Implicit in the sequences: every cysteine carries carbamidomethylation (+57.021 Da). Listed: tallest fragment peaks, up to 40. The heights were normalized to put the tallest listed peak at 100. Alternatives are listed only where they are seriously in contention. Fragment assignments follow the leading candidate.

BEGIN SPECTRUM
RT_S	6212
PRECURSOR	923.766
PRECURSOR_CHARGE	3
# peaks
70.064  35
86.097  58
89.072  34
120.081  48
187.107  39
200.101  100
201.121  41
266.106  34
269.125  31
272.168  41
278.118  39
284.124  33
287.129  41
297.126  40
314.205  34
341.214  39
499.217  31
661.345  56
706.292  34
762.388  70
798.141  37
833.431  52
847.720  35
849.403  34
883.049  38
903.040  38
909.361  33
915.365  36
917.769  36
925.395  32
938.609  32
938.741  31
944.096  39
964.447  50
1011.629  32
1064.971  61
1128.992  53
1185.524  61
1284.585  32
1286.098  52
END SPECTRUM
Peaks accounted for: 272.17 y2 +PR, 661.35 y5 +FQN, 762.39 y6 +T, 833.43 y7 +A, 964.45 y17^2+, 1128.99 y20^2+ +EEA, 1185.52 y21^2+ +L, 200.10 b2 +AQ, 287.13 b3 +S, 269.13 b3-H2O, 917.77 precursor-H2O^3+, 201.12 int SL, 314.21 int SLL, 70.06 P immonium, 86.10 L/I immonium, 120.08 F immonium
Candidate: AQSLLEEAGYGDGFSFELATFQNPR, carrying a sodium ion in place of a proton (+21.982 Da) at an undetermined site - toss-up, 40%
Measured neutral mass: 2768.276 Da

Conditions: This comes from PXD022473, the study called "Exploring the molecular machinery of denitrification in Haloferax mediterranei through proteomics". Species: Haloferax mediterranei ATCC 33500. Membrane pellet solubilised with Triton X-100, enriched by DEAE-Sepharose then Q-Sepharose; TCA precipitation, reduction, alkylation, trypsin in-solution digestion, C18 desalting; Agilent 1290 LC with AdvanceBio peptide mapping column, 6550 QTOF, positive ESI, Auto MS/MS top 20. Experimental condition: strain: R-4 (ATCC 33500); material: membrane fraction (detergent micelles); genotype: wild type; treatment: anaerobic with 50 mM nitrate (denitrifying); time: 6 days anaerobic incubation; medium: 20% salt water with 0.5% yeast extract; extract: Triton X-100 solubilised membrane proteins; method: reversed-phase peptide LC, positive ESI QTOF, Auto MS/MS. Digested with trypsin. The technique used to fragment the peptides was CID.